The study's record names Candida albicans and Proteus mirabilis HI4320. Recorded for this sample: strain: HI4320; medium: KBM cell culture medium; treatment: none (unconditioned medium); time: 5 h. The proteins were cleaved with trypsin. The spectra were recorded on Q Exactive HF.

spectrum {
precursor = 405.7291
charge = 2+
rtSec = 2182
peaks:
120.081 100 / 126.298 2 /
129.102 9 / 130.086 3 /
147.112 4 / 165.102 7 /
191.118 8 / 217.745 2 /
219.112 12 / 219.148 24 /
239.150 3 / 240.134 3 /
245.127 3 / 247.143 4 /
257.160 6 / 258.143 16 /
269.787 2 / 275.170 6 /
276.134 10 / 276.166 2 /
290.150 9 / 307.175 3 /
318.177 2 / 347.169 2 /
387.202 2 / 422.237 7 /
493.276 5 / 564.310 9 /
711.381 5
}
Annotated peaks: 147.112 (y1 +K), 275.170 (y2 +Q), 422.237 (y3 +F), 493.276 (y4 +A), 564.310 (y5 +A), 711.381 (y6 +F), 247.143 (b2 +VF), 318.177 (b3 +A), 129.102 (y1-H2O), 130.086 (y1-NH3), 257.160 (y2-H2O), 258.143 (y2-NH3), 219.148 (a2), 191.118 (FA-CO internal), 219.112 (FA internal), 276.134 (FQ internal), 290.150 (FAA internal), 347.169 (AFQ internal), 120.081 (Imm-F)
Possible identities:
1. VFAAFQK - 99%
Modified residues: none
Elemental formula: C40H59N9O9
Monoisotopic mass: 809.4436 Da
Error: +0.1 ppm
Bonds covered: 6 of 6
Taxon: Proteus mirabilis
Observed mass: 809.444 Da
Residues the ladder does not order: none